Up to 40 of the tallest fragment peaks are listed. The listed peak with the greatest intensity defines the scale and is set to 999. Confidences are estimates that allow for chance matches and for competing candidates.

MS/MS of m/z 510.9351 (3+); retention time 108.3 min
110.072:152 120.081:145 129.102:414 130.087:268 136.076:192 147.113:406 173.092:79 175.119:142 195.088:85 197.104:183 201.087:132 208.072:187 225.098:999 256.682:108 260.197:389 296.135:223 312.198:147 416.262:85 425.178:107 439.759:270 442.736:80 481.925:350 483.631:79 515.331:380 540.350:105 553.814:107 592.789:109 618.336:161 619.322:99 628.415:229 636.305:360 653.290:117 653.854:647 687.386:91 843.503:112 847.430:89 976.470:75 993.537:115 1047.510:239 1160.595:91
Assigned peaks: 147.113 (y1); 260.197 (y2); 439.759 (y7^2); 993.537 (y8); 553.814 (y9^2); 618.336 (y10^2); 653.854 (y11^2); 481.925 (y12^3); 225.098 (b2); 296.135 (b3); 425.178 (b4); 653.290 (b6); 636.305 (b11^2); 129.102 (y1-H2O); 130.087 (y1-NH3); 197.104 (a2); 173.092 (int. AE-CO); 201.087 (int. AE); 110.072 (H immonium); 120.081 (F immonium)
Best hit: SHAEIDFSRVEIK 0.99
Modified residues: none; Chemical formula: C67H107N19O22; Mass error: -0.2 ppm; Intensity explained: 67%; Backbone bonds with an ion: 8 of 12; Measured neutral mass: 1529.783 Da; Stretches of unproven order: F7-E11

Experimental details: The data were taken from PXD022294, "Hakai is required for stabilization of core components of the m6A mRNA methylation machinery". The specimen is from Drosophila melanogaster. Experimental condition: strain: S2R+; material: cells; genotype: control knockdown (lacZ dsRNA). Digested with trypsin. The peptide ions were fragmented by HCD; the mass spectrometer was Q Exactive Plus.